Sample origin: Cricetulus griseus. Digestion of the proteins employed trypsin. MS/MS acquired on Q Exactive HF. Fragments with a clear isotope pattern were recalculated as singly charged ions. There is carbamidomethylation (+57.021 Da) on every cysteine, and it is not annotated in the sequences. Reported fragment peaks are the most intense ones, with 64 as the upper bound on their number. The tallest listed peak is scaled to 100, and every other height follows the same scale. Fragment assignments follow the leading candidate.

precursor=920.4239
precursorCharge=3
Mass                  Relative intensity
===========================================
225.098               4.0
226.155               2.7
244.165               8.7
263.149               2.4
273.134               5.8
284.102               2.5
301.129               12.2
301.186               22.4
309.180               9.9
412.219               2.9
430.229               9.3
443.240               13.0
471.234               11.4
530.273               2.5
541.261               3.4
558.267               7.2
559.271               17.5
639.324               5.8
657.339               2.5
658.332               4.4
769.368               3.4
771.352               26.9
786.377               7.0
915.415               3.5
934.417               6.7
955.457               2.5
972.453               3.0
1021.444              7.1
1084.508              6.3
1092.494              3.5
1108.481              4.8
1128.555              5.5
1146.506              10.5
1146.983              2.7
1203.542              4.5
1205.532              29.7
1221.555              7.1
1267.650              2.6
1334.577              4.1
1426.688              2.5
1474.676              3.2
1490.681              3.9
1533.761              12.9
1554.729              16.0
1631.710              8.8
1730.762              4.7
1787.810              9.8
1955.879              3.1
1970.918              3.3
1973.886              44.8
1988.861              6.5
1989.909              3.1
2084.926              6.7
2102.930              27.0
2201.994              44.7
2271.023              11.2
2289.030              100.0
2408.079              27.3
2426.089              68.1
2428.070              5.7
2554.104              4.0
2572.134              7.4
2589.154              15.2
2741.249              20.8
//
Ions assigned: 2289.030 [y(20)]; 2426.089 [y(21)]; 1973.886 [y(17)]; 2201.994 [y(19)]; 1205.532 [y(11)]; 2408.079 [y(21)-H2O]; 2102.930 [y(18)]; 771.352 [y(7)]; 301.186 [y(3)]; 559.271 [y(5)]; 1554.729 [b(13)]; 2589.154 [y(22)]; 443.240 [a(4)]; 301.129 [internal-YH]; 471.234 [b(4)]; 2271.023 [y(20)-H2O]; 1787.810 [y(16)]; 430.229 [y(4)]; 1631.710 [y(15)]; 244.165 [y(2)]; 2572.134 [y(22)-NH3]; 558.267 [b(5)]; 1021.444 [y(9)]; 786.377 [b(7)]; 2084.926 [y(18)-H2O]; 934.417 [y(8)]; 639.324 [b(6)-H2O]; 273.134 [internal-YH-CO]; 1128.555 [b(9)]; 1108.481 [y(10)]; 1334.577 [y(12)]; 225.098 [internal-HS]; 1092.494 [b(19)-NH3 2+]; 541.261 [y(5)-H2O]; 1970.918 [b(17)-H2O]; 1955.879 [y(17)-H2O]; 972.453 [b(8)]; 412.219 [y(4)-H2O]; 226.155 [y(2)-H2O]; 657.339 [b(6)]; 530.273 [a(5)]
Leading candidate: GLYHSVEWRPAEEPSSYPDEEGPK, 0.99
Intensity explained: 83%
Bond coverage: 18 of 23
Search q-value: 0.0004
Precursor neutral mass: 2758.250 Da
Residues whose order the peaks leave open: G1-L2, P10-E12, P18-D19, P23-K24